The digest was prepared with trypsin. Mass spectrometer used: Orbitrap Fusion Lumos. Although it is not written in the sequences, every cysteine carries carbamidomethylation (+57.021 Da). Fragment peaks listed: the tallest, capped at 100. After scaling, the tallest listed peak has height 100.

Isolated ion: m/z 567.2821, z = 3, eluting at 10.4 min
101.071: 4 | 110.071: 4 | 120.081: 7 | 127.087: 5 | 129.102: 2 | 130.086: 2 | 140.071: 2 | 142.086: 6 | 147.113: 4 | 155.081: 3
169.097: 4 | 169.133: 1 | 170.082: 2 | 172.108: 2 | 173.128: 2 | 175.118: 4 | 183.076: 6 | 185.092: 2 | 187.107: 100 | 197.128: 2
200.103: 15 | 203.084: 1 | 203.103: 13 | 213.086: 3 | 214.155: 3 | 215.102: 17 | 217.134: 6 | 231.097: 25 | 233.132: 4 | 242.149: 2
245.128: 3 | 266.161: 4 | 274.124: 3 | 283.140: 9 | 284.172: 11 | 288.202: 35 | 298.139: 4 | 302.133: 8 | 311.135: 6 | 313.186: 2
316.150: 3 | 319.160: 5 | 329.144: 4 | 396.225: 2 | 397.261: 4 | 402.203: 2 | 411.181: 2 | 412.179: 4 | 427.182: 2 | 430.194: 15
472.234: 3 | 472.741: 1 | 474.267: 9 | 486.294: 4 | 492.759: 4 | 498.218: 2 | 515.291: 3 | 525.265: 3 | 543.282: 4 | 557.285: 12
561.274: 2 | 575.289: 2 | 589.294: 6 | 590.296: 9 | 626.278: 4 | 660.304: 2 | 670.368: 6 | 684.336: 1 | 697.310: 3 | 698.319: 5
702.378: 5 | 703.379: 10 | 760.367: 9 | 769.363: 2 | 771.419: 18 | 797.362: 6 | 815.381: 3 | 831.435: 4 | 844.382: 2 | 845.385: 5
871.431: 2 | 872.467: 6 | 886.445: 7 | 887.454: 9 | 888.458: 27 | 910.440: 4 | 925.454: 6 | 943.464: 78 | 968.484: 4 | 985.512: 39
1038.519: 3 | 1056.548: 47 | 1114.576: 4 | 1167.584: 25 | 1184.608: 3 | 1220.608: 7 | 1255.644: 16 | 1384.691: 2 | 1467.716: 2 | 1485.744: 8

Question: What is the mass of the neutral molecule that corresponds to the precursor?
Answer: A neutral mass of 1698.824 Da follows from (m/z − 1.00728) × 3.

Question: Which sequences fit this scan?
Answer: DVTEAQIGDTLCLHK
ID confidence: 99%

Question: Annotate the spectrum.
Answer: y1 147.113, y2 284.172, y3 397.261, y4 557.285, y5 670.368, y6 771.419, y7 886.445, y8 943.464, y8++ 472.234, y9 1056.548, y10 1184.608, y11 1255.644, y12 1384.691, y13 1485.744, b2 215.102, b3 316.150, y1-H2O 129.102, y1-NH3 130.086, y2-H2O 266.161, y8-H2O 925.454, y10-NH3 1167.584, y12-NH3++ 684.336, y13-H2O 1467.716, b3-H2O 298.139, b4-H2O 427.182, b5-H2O 498.218, b6-H2O 626.278, b8-NH3 797.362, a2 187.107, precursor-H2O+++ 561.274, internal AQ-CO 172.108, internal AQ 200.103, internal TE-CO 203.103, internal TE-H2O 213.086, internal QI-CO 214.155, internal TE 231.097, internal QI 242.149, internal LC 274.124, internal TEA 302.133, internal EAQ-H2O 311.135, internal AQI 313.186, internal EAQ 329.144, internal CLH 411.181, internal TEAQ 430.194, imm(Q) 101.071, imm(H) 110.071